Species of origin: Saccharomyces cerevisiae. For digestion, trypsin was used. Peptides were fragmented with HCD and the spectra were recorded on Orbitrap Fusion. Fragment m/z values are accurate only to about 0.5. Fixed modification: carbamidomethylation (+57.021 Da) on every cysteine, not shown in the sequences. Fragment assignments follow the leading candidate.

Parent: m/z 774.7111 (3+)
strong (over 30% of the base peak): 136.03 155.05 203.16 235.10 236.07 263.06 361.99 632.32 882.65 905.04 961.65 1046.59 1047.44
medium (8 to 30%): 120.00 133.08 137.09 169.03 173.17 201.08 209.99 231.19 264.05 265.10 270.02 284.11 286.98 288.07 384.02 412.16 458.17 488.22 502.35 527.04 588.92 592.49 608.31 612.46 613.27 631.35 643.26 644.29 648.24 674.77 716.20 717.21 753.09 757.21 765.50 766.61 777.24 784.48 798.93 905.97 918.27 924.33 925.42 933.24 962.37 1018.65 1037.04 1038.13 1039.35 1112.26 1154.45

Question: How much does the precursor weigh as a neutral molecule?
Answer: Applying (m/z − 1.00728) × 3 yields 2321.111 Da.

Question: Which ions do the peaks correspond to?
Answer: y1+ = 155.05 | a2+ = 203.16 | b2+ = 231.19 | b3+ = 288.07 | y3+ = 412.16 | b9++ = 527.04 | b7+ = 757.21 | y14++ = 905.04 | y15++ = 961.65 | y17++ = 1046.59 | y18++ = 1112.26

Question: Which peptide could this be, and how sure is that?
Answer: VMGLINER[Label:13C(6)15N(4)]EQELDMQNEQK[Label:13C(6)15N(2)]
Confidence in the match: 99%

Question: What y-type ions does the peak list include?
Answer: y1, y3, y14, y15, y17 and y18.

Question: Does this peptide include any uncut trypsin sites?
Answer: No site was missed.